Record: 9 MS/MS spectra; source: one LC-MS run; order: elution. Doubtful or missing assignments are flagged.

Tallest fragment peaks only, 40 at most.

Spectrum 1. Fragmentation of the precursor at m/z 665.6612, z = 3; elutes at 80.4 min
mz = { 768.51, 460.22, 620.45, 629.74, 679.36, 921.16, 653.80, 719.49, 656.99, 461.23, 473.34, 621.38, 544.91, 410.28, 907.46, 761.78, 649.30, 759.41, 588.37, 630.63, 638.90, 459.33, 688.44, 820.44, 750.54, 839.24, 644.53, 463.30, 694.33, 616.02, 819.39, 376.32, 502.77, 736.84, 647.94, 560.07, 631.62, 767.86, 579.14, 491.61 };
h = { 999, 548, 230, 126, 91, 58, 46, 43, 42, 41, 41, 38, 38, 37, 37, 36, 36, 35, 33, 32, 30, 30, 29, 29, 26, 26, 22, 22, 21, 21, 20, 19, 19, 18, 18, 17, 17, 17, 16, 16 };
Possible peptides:
  [+229.1629]-DDPHAC[+57.0215]YSTVFD[-18.0106]K[+229.1629] | high, 85%
Monoisotopic mass: 1993.9610 Da
Order taken from the database: D1-D2, P3-H4, Y7-S8
Explained peaks: 376.32 y1; 460.22 b2; 461.23 b2 isotope; 463.30 b6++; 473.34 y2; 588.37 b8++; 616.02 y8++; 620.45 y3; 621.38 y3 isotope; 629.74 b9-H2O++; 638.90 b9++; 679.36 b10-H2O++; 688.44 b10++; 694.33 b4; 719.49 y4; 761.78 b11++; 768.51 y11++; 820.44 y5

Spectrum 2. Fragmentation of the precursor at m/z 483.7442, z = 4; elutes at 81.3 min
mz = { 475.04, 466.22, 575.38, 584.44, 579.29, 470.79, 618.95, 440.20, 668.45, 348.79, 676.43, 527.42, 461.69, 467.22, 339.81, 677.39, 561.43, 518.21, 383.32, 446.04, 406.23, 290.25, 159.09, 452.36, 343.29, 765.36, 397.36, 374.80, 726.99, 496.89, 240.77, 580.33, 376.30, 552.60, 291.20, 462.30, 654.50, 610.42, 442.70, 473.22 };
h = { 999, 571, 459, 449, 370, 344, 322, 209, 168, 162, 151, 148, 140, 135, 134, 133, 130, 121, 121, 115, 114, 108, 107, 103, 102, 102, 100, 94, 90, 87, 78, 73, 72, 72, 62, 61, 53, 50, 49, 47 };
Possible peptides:
  [+229.1629]-LHTDDELNWLD[-18.0106]HGR | high, 85%
Monoisotopic mass: 1930.9489 Da
Order taken from the database: D11-R14
Explained peaks: 159.09 immonium W; 240.77 b2++; 290.25 y5++; 343.29 b1; 348.79 b4++; 374.80 y9+++; 383.32 y6++; 406.23 b5++; 440.20 y7++; 452.36 a2; 462.30 b2-H2O; 466.22 y4; 467.22 y4 isotope; 470.79 b6++; 496.89 y8++; 527.42 b7++; 561.43 y9++; 575.38 b8-H2O++; 579.29 y5; 580.33 y5 isotope; 584.44 b8++; 618.95 y10++; 668.45 b9-H2O++ or a4; 676.43 y11++; 726.99 y12++; 765.36 y6

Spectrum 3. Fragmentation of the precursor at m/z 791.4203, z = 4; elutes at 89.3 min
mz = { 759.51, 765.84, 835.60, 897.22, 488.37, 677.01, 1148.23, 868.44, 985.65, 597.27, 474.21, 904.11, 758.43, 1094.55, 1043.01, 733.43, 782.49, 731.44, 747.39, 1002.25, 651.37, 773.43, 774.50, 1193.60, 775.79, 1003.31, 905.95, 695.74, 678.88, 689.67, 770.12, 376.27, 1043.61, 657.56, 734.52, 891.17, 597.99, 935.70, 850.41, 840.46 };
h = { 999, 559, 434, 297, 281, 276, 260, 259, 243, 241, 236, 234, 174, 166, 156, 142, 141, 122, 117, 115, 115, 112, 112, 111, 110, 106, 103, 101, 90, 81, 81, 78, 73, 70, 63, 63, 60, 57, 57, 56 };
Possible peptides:
  [+229.1629]-EN[+0.9840]GVTHPIDYHTTDYVDEIK[+229.1629]K[+229.1629] | high, 95%
Monoisotopic mass: 3161.6489 Da
Order taken from the database: G3-T5, P7-I8, T12-D14, Y15-D17, E18-I19
Explained peaks: 376.27 y1; 474.21 b2; 488.37 y4++; 597.27 b9++ or y11-H2O+++; 657.56 y12+++; 677.01 y7++; 678.88 b10++; 695.74 y13+++; 731.44 b5; 733.43 y2; 747.39 b11++; 765.84 y15+++; 835.60 y10++; 840.46 a6; 850.41 b6-H2O; 868.44 b6; 904.11 y11++; 905.95 b14++; 935.70 y20+++; 985.65 y12++; 1043.01 y13++; 1094.55 b17++; 1148.23 y15++; 1193.60 b9

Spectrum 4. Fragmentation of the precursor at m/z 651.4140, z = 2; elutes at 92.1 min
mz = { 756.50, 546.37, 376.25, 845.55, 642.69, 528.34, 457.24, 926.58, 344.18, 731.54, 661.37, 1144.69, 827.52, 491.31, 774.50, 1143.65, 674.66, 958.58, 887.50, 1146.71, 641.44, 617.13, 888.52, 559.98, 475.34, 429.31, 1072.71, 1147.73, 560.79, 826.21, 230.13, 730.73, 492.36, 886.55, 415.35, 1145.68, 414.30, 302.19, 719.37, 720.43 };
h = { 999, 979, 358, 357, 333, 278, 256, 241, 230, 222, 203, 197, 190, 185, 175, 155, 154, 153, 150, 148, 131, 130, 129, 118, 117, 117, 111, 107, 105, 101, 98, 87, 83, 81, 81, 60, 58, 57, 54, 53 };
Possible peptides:
  [+229.1629]-NIALDAVK[+229.1629] | very high, 99%
Monoisotopic mass: 1300.8120 Da
Order taken from the database: none
Explained peaks: 344.18 b1; 376.25 y1; 414.30 y6-H2O++; 429.31 a2; 457.24 b2; 475.34 y2; 528.34 b3; 546.37 y3; 641.44 b4; 642.69 precursor-H2O++; 661.37 y4; 756.50 b5; 774.50 y5; 827.52 b6; 845.55 y6; 926.58 b7; 958.58 y7

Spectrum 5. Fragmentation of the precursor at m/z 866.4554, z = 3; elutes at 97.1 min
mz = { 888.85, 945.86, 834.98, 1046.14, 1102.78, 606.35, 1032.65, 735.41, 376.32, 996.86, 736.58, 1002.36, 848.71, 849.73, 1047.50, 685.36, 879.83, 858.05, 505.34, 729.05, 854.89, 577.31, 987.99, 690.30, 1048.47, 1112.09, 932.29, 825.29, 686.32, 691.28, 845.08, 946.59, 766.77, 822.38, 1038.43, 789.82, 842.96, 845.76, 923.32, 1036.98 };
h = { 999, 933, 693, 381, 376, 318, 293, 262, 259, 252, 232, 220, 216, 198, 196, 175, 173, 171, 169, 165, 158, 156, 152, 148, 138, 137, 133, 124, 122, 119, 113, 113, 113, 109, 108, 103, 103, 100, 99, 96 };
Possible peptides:
  AC[+57.0215]YLSINPQK[+229.1629]DETLETEK[+229.1629] | very high, 99%
Monoisotopic mass: 2596.3460 Da
Order taken from the database: C2-S5, P8-Q9, K10-L14
Explained peaks: 376.32 y1; 505.34 y2; 577.31 b5-H2O; 606.35 y3; 690.30 b6-H2O; 735.41 y4; 822.38 b7; 842.96 y17+++; 888.85 y11++; 932.29 b14++; 945.86 y12++; 996.86 b15++; 1002.36 y13++; 1047.50 b9; 1048.47 b9 isotope

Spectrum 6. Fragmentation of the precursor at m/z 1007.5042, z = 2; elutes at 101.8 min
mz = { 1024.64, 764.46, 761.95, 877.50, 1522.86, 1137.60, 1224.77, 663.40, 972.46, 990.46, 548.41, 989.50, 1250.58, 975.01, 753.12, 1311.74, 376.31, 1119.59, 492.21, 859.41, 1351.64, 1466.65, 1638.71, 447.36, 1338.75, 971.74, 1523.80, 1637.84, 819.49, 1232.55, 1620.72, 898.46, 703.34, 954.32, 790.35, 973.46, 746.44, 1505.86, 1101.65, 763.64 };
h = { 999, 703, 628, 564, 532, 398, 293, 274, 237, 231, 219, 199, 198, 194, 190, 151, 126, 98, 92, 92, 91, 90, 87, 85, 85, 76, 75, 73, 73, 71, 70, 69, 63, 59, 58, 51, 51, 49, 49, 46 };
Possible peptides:
  MSASDPNSSIFLTDTAK[+229.1629] | very high, 99%
Monoisotopic mass: 2012.9928 Da
Order taken from the database: M1-S2, A3-S4, P6-N7
Explained peaks: 376.31 y1; 447.36 y2; 492.21 b5; 548.41 y3; 663.40 y4; 703.34 b7; 746.44 y5-H2O; 753.12 y12-H2O++; 761.95 y12++; 764.46 y5; 790.35 b8; 819.49 y13++; 859.41 b9-H2O; 877.50 y6; 898.46 y15++; 972.46 b10-H2O; 990.46 b10; 1024.64 y7; 1119.59 b11-H2O or y8-H2O; 1137.60 y8; 1224.77 y9; 1232.55 b12-H2O; 1250.58 b12; 1311.74 y10; 1351.64 b13; 1466.65 b14; 1505.86 y12-NH3; 1522.86 y12; 1523.80 y12 isotope; 1620.72 b16-H2O; 1637.84 y13; 1638.71 b16

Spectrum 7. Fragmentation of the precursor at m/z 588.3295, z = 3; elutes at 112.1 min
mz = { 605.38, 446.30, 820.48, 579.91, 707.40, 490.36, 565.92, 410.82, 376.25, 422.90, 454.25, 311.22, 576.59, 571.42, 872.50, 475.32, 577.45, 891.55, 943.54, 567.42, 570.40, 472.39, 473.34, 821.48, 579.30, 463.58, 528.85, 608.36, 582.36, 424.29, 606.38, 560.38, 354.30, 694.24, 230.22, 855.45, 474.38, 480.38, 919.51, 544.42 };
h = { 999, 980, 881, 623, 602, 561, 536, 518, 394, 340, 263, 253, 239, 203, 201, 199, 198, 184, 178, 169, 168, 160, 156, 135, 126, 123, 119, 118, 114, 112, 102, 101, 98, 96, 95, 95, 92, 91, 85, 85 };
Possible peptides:
  [+229.1629]-YSQVLAN[-17.0265]GLDNK[+229.1629] | moderate, 70%
Explained peaks: 376.25 y1; 410.82 b5++; 446.30 b6++; 472.39 y7++ or y2-H2O; 480.38 b2; 490.36 y2; 528.85 y8++; 579.91 b9++; 582.36 precursor-H2O+++; 605.38 y3; 606.38 y3 isotope; 608.36 b3; 694.24 b11++; 707.40 b4; 820.48 b5; 821.48 b5 isotope; 855.45 y6-NH3; 872.50 y6; 891.55 b6; 943.54 y7

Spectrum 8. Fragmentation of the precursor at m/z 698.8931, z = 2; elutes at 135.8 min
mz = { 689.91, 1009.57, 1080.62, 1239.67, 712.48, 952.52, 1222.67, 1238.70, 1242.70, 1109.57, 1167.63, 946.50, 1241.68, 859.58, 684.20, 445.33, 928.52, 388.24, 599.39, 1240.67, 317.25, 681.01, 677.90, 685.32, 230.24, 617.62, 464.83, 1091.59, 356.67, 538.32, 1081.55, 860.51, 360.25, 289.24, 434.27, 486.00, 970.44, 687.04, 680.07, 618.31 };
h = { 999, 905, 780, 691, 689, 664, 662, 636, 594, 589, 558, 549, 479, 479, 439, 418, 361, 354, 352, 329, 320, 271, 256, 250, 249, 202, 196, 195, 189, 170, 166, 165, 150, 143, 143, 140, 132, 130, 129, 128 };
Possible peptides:
  [+229.1629]-SAGPGLFSYIR | very high, 99%
Monoisotopic mass: 1395.7713 Da
Order taken from the database: P4-G5
Explained peaks: 289.24 a1; 317.25 b1; 360.25 a2; 388.24 b2; 434.27 y3-NH3; 445.33 b3; 538.32 y4; 599.39 b5; 689.91 precursor-H2O++; 712.48 b6; 859.58 b7; 860.51 b7 isotope; 928.52 b8-H2O; 946.50 b8; 952.52 y8; 1009.57 y9; 1080.62 y10; 1081.55 y10 isotope; 1091.59 b9-H2O; 1109.57 b9; 1222.67 b10

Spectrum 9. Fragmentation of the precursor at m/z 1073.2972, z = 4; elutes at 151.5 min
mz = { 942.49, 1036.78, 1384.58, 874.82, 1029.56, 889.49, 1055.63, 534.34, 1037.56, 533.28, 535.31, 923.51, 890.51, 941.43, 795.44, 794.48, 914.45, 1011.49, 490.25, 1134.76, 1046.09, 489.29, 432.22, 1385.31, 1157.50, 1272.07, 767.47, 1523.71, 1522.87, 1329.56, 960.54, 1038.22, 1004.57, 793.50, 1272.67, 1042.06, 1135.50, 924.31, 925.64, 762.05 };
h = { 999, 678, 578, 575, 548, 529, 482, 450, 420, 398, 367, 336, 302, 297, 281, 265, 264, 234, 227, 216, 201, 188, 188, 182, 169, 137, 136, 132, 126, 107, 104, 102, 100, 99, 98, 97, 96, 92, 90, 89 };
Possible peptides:
  [+229.1629]-AYAALGLPYMNQPQTQLQPQVPGQQPAQPQTHQQM[+15.9949]R picked at isotope +1 | low, 50%
  [+229.1629]-AYAALGLPYMNQPQTQLQPQVPGQQPAQPQTHQ[+0.9840]QM[+15.9949]R | very low, 5%
  [+229.1629]-AYAALGLPYMNQPQTQLQPQVPGQQPAQPQ[+0.9840]THQQM[+15.9949]R | very low, 5%
Either deamidation, or the instrument picked a heavier isotope.
Explained peaks for the first candidate: 432.22 y3-H2O; 762.05 b12++; 874.82 y15++ or b14++; 889.49 b7; 890.51 b7 isotope; 923.51 y24+++; 1036.78 y18++; 1157.50 y20++; 1272.07 y22++ or b21++; 1384.58 y24++; 1522.87 b12; 1523.71 b12 isotope

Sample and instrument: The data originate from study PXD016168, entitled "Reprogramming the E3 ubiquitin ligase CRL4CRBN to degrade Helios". organism=Homo sapiens. Conditions of this sample: run type: fraction series; strain: Jurkat; material: cells; health: T-cell acute lymphoblastic leukemia cell line; time: 4 hours; tmt channels: vehicle (DMSO) x3, ALV1 1 µM, ALV2 1 µM; fraction: 7. The sample was digested using trypsin. The fragmentation method was CID, and the measurements were made on Orbitrap Fusion Lumos. Expect fragment mass errors of up to 0.5 m/z.